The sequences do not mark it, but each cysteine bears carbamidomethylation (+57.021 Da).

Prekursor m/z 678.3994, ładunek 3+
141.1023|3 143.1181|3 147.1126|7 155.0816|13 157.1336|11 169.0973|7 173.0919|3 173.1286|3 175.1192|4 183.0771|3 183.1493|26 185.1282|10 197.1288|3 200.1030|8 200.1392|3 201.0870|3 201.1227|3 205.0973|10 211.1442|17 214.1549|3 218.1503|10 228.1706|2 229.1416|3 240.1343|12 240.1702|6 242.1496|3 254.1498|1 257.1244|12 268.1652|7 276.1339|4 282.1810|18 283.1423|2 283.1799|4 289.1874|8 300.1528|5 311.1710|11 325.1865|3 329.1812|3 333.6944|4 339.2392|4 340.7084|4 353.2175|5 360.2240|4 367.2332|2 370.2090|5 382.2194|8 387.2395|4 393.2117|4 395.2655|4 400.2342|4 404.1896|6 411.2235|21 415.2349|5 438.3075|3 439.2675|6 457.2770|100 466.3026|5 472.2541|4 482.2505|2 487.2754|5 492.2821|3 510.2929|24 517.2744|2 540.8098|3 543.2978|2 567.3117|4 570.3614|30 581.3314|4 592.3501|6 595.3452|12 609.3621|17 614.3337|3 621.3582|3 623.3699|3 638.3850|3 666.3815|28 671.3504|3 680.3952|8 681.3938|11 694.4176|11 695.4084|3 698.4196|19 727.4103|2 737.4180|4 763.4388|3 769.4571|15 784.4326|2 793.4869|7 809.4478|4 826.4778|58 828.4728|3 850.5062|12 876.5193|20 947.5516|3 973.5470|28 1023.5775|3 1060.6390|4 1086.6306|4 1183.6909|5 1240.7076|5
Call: LAPLAEVVGPLFGAQIPAAAK - 0.99
Modifications: none | Calculated monoisotopic mass: 2032.1721 Da | Bonds covered: 19 of 20 | Precursor neutral mass: 2032.176 Da | Order taken from the database: L1-A2
Peaks accounted for:
147.1126  y_1
218.1503  y_2
289.1874  y_3
360.2240  y_4
457.2770  y_5
229.1416  y_5++
570.3614  y_6
698.4196  y_7
769.4571  y_8
826.4778  y_9
973.5470  y_10
487.2754  y_10++
1086.6306  y_11
1183.6909  y_12
592.3501  y_12++
1240.7076  y_13
185.1282  b_2
282.1810  b_3
395.2655  b_4
466.3026  b_5
595.3452  b_6
694.4176  b_7
793.4869  b_8
850.5062  b_9
947.5516  b_10
1060.6390  b_11
200.1392  y_2-H2O
201.1227  y_2-NH3
681.3938  y_7-NH3
809.4478  y_9-NH3
157.1336  a_2
438.3075  a_5
141.1023  internal AP-CO
155.0816  internal GP
169.0973  internal AP
173.0919  internal AE-CO
183.0771  internal AE-H2O
183.1493  internal PL-CO
200.1030  internal AQ
201.0870  internal AE
205.0973  internal FG
211.1442  internal PL
214.1549  internal QI-CO
240.1343  internal PAA
242.1496  internal QI
254.1498  internal VGP
257.1244  internal GAQ
268.1652  internal GPL
276.1339  internal FGA
300.1528  internal AEV
311.1710  internal PAAA
353.2175  internal APLA
367.2332  internal VGPL
370.2090  internal GAQI
404.1896  internal FGAQ
411.2235  internal PLAE
415.2349  internal GPLF
510.2929  internal PLAEV
609.3621  internal PLAEVV
614.3337  internal PLFGAQ

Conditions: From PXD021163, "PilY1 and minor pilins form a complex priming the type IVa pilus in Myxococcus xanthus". Species of origin: Myxococcus xanthus DK 1622. Recorded for this sample: strain: DK1622 derivative. Proteolytic enzyme: trypsin. Measured on Q Exactive.